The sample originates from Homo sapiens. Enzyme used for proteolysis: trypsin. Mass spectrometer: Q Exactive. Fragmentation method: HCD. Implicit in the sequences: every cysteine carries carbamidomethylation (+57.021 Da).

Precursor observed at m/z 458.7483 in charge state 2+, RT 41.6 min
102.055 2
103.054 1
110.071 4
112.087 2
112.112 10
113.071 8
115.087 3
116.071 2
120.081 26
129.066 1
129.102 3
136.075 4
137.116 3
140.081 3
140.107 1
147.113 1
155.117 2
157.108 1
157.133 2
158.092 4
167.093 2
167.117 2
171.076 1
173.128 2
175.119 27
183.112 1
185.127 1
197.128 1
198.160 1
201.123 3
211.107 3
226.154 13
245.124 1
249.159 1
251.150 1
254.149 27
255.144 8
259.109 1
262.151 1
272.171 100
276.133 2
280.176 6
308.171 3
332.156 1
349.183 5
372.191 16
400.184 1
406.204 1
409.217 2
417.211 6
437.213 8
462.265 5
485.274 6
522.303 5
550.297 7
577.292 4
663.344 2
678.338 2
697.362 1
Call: [+26.0157]-LNYLDPR (prob. 0.90)
PTMs: an acetaldehyde adduct on the N-terminus
Calculated monoisotopic mass: 915.4814 Da
Matched intensity: 56%
Cleavages seen: 5 of 6
Precursor neutral mass: 915.482 Da
Peak labels: 112.087 is imm. R-NH3, 112.112 is a1, 136.075 is imm. Y, 140.107 is b1, 157.108 is y1-H2O, 158.092 is y1-NH3, 175.119 is y1, 226.154 is a2, 254.149 is b2, 255.144 is y2-NH3, 272.171 is y2, 400.184 is b3-NH3, 417.211 is b3, 663.344 is y5